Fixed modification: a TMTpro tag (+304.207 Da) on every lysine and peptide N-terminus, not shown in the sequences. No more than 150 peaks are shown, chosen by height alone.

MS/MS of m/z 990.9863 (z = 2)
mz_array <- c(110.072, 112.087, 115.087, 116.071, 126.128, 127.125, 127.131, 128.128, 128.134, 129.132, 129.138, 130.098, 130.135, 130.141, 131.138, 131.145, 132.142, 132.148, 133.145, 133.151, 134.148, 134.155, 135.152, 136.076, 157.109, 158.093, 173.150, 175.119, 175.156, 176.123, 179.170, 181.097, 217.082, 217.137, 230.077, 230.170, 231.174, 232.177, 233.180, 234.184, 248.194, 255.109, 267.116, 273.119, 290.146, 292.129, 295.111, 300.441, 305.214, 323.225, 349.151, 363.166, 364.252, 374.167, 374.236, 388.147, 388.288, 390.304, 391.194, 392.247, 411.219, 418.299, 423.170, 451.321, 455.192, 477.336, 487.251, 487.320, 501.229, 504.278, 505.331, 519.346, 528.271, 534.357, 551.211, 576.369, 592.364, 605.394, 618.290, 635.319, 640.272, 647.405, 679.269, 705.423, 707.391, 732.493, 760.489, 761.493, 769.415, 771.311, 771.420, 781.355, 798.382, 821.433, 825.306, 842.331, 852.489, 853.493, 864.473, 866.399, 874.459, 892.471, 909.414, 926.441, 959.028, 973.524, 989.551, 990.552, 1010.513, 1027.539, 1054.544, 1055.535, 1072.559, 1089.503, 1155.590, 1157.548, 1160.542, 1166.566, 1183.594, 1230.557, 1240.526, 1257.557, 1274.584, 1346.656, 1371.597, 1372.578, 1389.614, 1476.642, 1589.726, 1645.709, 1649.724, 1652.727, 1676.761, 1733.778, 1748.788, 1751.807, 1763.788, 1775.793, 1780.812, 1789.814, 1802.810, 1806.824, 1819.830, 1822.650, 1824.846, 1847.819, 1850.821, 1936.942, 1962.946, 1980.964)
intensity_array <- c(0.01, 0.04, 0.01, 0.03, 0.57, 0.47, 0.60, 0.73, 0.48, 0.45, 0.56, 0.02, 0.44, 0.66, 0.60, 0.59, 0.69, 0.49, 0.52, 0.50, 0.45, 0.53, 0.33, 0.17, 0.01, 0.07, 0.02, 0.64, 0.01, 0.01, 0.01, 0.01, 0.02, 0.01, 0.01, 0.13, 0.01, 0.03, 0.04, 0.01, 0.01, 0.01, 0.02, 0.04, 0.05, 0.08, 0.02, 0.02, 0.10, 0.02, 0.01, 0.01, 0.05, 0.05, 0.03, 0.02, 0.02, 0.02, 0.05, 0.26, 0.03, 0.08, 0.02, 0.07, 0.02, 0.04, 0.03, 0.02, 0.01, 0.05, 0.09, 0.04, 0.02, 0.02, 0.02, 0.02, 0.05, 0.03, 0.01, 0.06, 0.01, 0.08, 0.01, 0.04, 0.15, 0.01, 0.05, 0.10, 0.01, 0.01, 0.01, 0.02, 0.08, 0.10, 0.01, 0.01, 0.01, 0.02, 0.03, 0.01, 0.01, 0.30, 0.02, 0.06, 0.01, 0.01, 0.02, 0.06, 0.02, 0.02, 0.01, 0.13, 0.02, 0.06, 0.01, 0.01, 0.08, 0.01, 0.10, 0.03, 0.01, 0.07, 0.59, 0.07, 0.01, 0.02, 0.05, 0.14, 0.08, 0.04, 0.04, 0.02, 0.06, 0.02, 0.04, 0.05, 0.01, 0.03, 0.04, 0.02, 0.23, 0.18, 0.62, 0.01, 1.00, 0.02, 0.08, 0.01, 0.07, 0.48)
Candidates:
1) SISDNAYQYMLTDR (near certain, 99%)
Mods: only the fixed ones
Molecular formula: C79[13C]7H134N20[15N]2O29S
Monoisotopic mass: 1979.9583 Da
Precursor mass error: -0.1 ppm
Intensity explained: 78%
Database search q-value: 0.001
Stretches of unproven order: none
Peak assignments:
- 112.087: immonium R-NH3
- 126.128: reporter
- 127.125: reporter
- 127.131: reporter
- 128.128: reporter
- 128.134: reporter
- 129.132: reporter
- 129.138: reporter
- 130.135: reporter
- 130.141: reporter
- 131.138: reporter
- 131.145: reporter
- 132.142: reporter
- 132.148: reporter
- 133.145: reporter
- 133.151: reporter
- 134.148: reporter
- 134.155: reporter
- 135.152: reporter
- 136.076: immonium Y
- 157.109: y1-H2O+
- 158.093: y1-NH3+
- 175.119: y1+
- 176.123: y1+ isotope
- 217.082: int(TD)
- 230.077: int(DN)
- 267.116: int(YM-CO)
- 273.119: y2-NH3+
- 290.146: y2+
- 292.129: int(YQ)
- 295.111: int(YM)
- 305.214: whole tag
- 349.151: int(NAY)
- 363.166: int(AYQ)
- 364.252: a1+
- 374.167: y3-NH3+
- 388.147: int(SDNA)
- 391.194: y3+
- 392.247: b1+
- 423.170: int(QYM)
- 455.192: int(YQY)
- 477.336: a2+
- 487.251: y4-NH3+
- 487.320: b2-H2O+
- 504.278: y4+
- 505.331: b2+
- 592.364: b3+
- 618.290: y5-NH3+
- 635.319: y5+
- 707.391: b4+
- 781.355: y6-NH3+
- 798.382: y6+
- 821.433: b5+
- 864.473: a6+
- 874.459: b6-H2O+
- 892.471: b6+
- 909.414: y7-NH3+
- 926.441: y7+
- 1027.539: a7+
- 1055.535: b7+
- 1089.503: y8+
- 1155.590: a8+
- 1160.542: y9+
- 1166.566: b8-NH3+
- 1183.594: b8+
- 1257.557: y10-NH3+
- 1274.584: y10+
- 1346.656: b9+
- 1371.597: y11-H2O+
- 1372.578: y11-NH3+
- 1389.614: y11+
- 1476.642: y12+
- 1589.726: y13+
- 1789.814: b13-NH3+
- 1980.964: precursor+

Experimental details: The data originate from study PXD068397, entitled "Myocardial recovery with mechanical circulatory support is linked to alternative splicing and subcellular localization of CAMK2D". The sample was prepared from Homo sapiens. enzyme=trypsin. Note that the instrument was Q Exactive HF-X. Fragment m/z values are singly charged equivalents where a charge could be assigned, and as recorded otherwise.